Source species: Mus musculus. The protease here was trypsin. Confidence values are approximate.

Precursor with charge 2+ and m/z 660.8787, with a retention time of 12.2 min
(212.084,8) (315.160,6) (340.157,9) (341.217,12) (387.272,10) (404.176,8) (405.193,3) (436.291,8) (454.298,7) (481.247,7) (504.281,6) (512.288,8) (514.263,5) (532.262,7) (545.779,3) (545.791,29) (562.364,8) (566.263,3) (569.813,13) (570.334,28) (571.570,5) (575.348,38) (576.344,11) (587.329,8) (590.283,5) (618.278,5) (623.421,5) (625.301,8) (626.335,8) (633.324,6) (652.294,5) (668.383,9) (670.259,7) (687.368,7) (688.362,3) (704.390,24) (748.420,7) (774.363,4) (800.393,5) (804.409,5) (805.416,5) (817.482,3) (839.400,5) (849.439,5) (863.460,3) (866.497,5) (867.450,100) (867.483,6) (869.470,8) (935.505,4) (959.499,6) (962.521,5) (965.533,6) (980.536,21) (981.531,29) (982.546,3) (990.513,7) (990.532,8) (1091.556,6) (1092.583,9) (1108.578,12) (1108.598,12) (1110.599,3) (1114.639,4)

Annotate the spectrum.
341.22 b3, 387.27 y3, 436.29 b4-H2O, 454.30 b4, 504.28 int VQLY, 545.79 y9-H2O++, 575.35 y5, 687.37 y6-NH3, 704.39 y6, 849.44 y7-H2O, 867.45 y7, 962.52 y8-H2O, 980.54 y8, 1091.56 y9-NH3, 1108.60 y9

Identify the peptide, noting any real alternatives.
LVQLYETSLVR
How sure: high

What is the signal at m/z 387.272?
Identity of m/z 387.272: y3 - the last 3 residues (LVR), charge 1+.

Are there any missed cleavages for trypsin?
No, none.